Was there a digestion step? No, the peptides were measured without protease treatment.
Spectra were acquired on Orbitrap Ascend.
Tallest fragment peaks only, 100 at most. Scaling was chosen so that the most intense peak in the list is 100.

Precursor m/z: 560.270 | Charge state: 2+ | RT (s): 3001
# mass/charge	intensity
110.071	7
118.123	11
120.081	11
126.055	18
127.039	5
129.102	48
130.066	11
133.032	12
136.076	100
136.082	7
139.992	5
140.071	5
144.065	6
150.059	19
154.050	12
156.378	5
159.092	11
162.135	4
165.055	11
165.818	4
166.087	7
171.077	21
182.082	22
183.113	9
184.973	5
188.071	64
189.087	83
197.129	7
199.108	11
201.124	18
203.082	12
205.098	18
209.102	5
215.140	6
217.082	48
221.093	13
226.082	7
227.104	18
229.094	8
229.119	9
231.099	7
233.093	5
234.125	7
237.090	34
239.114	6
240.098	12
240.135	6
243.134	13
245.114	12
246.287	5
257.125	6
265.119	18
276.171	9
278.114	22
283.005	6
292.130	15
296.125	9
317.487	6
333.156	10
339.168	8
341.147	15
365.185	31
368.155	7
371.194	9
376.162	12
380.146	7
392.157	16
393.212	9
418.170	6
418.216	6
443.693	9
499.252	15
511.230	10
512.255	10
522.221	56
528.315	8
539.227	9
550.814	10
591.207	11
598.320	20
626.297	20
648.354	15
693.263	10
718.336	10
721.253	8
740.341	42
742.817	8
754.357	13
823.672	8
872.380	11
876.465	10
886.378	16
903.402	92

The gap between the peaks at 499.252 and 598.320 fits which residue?
That is a gap of 99.068, so it matches valine (V) (residue mass 99.068).

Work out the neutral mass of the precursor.
First m/z − 1.00728, then × 2: 1118.525 Da.

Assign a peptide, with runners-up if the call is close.
LEQQVPENY (near certain, 99%)

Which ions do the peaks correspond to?
182.08 y1, 296.13 y2, 522.22 y4, 243.13 b2, 371.19 b3, 499.25 b4, 598.32 b5, 278.11 y2-H2O, 215.14 a2, 136.08 imm. Y
Further peaks fit a co-eluting peptide: SEYNNFKSM [z=2] - 150.06 y1, 217.08 b2, 237.09 y2, 365.19 y3, 380.15 b3, 512.26 y4, 626.30 y5, 740.34 y6, 903.40 y7